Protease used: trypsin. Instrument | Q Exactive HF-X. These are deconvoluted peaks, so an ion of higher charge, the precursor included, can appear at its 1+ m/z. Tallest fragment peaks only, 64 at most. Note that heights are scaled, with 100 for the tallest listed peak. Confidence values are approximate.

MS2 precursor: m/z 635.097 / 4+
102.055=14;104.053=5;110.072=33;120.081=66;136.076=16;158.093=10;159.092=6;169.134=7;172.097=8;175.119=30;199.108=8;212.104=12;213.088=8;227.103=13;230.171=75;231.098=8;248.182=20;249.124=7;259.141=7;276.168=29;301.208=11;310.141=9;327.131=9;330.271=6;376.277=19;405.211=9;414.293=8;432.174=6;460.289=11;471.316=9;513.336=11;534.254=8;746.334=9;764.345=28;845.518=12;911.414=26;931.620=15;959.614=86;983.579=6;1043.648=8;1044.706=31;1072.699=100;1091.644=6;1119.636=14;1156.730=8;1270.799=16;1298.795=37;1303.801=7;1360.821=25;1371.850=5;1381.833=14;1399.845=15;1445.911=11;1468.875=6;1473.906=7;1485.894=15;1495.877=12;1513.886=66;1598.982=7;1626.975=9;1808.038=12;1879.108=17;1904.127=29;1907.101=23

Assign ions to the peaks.
E immonium 102.055, M immonium 104.053, F immonium 120.081, y(1)-NH3 158.093, y(1) 175.119, internal PE-CO 199.108, internal ET-H2O 213.088, internal PE 227.103, cleaved tag 230.171, internal ET 231.098, y(2)-NH3 259.141, y(2) 276.168, b(1) 301.208, y(3) 405.211, b(2) 414.293, b(3) 471.316, y(4) 534.254, y(6)-H2O 746.334, y(6) 764.345, y(7) 911.414, a(5) 931.620, b(5) 959.614, a(6) 1044.706, b(6) 1072.699, a(8) 1270.799, b(8) 1298.795, a(9) 1371.850, b(9)-H2O 1381.833, b(9) 1399.845, a(10) 1485.894, b(10)-H2O 1495.877, b(10) 1513.886, a(11) 1598.982, b(11) 1626.975

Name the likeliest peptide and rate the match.
[TMT6plex]-ALGMK[TMT6plex]LPETNLFETEETR [confident]

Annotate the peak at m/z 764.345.
m/z 764.345 represents y(6), namely the last 6 residues (ETEETR), charge 1+.

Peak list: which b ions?
b1, b2, b3, b5, b6, b8, b9, b10 and b11.